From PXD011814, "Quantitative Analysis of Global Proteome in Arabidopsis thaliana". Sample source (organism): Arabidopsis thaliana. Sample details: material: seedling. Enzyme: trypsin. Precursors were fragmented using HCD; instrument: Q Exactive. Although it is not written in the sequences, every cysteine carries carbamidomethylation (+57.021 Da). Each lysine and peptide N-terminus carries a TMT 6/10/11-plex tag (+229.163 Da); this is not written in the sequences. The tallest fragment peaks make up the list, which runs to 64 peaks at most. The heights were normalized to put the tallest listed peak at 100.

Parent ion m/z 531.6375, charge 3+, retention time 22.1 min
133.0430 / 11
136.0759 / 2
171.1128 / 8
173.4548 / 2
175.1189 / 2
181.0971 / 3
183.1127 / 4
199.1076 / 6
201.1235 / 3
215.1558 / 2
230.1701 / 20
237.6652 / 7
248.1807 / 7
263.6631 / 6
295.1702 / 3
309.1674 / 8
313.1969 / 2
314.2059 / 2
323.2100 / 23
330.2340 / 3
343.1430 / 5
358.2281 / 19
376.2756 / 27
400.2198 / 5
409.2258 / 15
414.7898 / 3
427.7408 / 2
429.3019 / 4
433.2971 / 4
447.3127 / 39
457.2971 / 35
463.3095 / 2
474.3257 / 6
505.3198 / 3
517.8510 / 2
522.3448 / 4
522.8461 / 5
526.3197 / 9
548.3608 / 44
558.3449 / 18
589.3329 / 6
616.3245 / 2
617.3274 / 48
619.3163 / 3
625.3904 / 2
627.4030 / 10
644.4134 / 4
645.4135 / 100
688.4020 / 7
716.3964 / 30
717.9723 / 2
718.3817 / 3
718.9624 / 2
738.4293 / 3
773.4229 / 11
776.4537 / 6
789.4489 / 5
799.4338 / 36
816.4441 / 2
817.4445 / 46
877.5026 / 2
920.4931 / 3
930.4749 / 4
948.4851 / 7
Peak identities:
| m/z | ion |
|---|---|
| 376.2756 | y(1)+ +K |
| 447.3127 | y(2)+ +A |
| 548.3608 | y(3)+ +T |
| 645.4135 | y(4)+ +P |
| 323.2100 | y(4)++ |
| 776.4537 | y(5)+ +M |
| 877.5026 | y(6)+ +T |
| 358.2281 | b(1)+ +Q |
| 457.2971 | b(2)+ +V |
| 617.3274 | b(3)+ +C |
| 716.3964 | b(4)+ +V |
| 817.4445 | b(5)+ +T |
| 948.4851 | b(6)+ +M |
| 627.4030 | y(4)-H2O+ |
| 314.2059 | y(4)-H2O++ |
| 799.4338 | b(5)-H2O+ |
| 930.4749 | b(6)-H2O+ |
| 330.2340 | a(1)+ |
| 429.3019 | a(2)+ |
| 589.3329 | a(3)+ |
| 688.4020 | a(4)+ |
| 789.4489 | a(5)+ |
| 920.4931 | a(6)+ |
| 171.1128 | PT-CO internal |
| 181.0971 | PT-H2O internal |
| 183.1127 | VT-H2O internal |
| 199.1076 | PT internal |
| 201.1235 | VT internal |
| 133.0430 | imm. C(cam) |
| 230.1701 | cleaved tag |
Best match: QVCVTMPTAK [high, 90%]
Modifications: only the fixed ones; Intensity explained: 78%; Observed mass: 1591.891 Da; Order taken from the database: none